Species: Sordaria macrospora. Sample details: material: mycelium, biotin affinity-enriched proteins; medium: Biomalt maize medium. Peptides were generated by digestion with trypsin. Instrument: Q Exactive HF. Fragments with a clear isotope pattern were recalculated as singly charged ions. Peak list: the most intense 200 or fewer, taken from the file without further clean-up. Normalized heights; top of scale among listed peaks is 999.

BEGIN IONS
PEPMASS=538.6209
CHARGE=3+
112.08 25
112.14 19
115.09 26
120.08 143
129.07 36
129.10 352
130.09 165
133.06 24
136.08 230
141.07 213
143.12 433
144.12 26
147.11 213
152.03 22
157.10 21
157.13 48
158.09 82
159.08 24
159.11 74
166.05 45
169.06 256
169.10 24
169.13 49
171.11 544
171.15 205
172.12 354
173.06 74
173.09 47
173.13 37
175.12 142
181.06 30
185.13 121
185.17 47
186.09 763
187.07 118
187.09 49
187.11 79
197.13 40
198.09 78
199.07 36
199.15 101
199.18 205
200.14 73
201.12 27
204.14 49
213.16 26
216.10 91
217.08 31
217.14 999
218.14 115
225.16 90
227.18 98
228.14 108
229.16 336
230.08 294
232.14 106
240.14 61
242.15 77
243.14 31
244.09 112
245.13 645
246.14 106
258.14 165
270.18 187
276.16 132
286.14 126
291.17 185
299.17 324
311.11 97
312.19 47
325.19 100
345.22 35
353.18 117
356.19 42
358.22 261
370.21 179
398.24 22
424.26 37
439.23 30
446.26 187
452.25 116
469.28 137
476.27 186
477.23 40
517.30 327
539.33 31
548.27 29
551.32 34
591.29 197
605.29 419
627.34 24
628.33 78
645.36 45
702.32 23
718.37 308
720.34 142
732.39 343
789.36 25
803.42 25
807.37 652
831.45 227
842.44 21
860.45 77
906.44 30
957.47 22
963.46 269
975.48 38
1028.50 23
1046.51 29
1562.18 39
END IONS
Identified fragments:
186.09: b2
129.10: y1-H2O
732.39: y7
517.30: y5
299.17: b3
169.06: b2-NH3
147.11: y1
446.26: y4
270.18: internal-AVV
370.21: b4
258.14: y2-H2O
130.09: y1-NH3
469.28: b5
276.16: y2
286.14: internal-VAD
353.18: b4-NH3
452.25: b5-NH3
244.09: internal-ADG
216.10: internal-GAS
158.09: a2
198.09: internal-GAS-H2O
628.33: y6-NH3
860.45: y9
242.15: internal-AGL
187.09: b2 iso1
645.36: y6
975.48: y10
551.32: b6-NH3
439.23: y14³⁺
1046.51: y11
803.42: y8
627.34: y6-H2O
1028.50: y11-H2O
398.24: internal-NIAV
957.47: y10-H2O
842.44: y9-H2O
Peptide candidates:
- ANIAVVADGASQAGLEK (secure)
Modified residues: none; Elemental formula: C68H116N20O25; Calculated mass: 1612.8420 Da; Matched intensity: 33%; Cleavages seen: 14 of 16; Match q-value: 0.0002; Observed mass: 1612.841 Da; Stretches of unproven order: A1-N2, G14-L15